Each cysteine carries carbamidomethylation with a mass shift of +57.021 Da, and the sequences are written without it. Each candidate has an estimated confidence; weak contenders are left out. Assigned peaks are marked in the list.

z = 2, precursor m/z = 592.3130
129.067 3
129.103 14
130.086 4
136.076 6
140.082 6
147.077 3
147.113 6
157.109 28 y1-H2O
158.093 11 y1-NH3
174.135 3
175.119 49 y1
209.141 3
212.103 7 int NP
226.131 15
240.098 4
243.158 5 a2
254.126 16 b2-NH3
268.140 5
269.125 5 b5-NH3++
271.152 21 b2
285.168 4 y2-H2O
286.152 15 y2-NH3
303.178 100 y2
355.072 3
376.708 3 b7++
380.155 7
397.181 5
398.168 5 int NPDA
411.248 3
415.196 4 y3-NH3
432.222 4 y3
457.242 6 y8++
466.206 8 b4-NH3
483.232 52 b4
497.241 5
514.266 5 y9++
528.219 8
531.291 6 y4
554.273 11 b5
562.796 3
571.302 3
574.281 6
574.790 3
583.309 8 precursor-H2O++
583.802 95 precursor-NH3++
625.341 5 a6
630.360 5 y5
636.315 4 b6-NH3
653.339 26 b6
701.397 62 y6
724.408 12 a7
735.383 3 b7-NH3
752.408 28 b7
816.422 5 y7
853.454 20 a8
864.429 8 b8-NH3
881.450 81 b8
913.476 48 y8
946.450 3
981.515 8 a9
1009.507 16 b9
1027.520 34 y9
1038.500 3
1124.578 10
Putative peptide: RNPDAVVEQR (confidence 99%)
Precursor mass error: +0.8 ppm | Share of listed intensity explained: 86% | Residues the ladder does not order: none

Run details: Sample organism: Bombyx mori. Conditions of this sample: material: whole animal; time: pupa, day 3 post-pupation; stage: pupa. The proteins were cleaved with trypsin. The peptide ions were fragmented by HCD; the mass spectrometer was Orbitrap Exploris 480.